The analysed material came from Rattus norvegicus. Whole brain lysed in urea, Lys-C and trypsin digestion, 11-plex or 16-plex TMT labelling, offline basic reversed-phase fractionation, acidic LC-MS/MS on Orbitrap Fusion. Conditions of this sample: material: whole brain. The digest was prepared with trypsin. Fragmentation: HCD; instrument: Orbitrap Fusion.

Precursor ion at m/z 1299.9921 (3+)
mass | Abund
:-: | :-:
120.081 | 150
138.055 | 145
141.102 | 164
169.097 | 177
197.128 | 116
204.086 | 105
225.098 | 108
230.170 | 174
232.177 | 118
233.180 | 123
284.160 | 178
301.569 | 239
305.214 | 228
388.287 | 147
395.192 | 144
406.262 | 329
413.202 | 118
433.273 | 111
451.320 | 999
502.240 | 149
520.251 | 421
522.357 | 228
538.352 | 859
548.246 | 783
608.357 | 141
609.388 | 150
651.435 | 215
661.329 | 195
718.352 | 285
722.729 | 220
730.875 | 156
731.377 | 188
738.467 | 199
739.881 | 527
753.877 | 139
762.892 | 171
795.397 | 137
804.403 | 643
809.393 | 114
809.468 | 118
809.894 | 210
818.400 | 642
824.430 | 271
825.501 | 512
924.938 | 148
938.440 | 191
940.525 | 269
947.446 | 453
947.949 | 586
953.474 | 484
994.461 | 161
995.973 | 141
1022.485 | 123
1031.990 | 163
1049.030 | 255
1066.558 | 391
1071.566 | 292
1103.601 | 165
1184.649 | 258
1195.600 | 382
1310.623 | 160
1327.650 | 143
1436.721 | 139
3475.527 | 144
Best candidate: (tmtpro)-TTTSEELEDM(ox)LESGNPAIFASGIIMDSSISK(tmtpro) - 0.99
Calculated mass: 3896.9408 Da
Mass error: +3.5 ppm
Protein: Syntaxin-1A (Stx1a, P32851)
Position in protein: 159-189
Observed mass: 3896.954 Da
Residues the ladder does not order: S4-E5, M10-I23
Assignments:
451.320 y1
538.352 y2
825.501 y5
953.474 b6
1066.558 b7
1195.600 b8
406.262 b1
1071.566 y7
824.430 b5
940.525 y6
1184.649 y8
305.214 cleaved tag
651.435 y3
738.467 y4
1310.623 b9
120.081 Imm-F
608.357 b3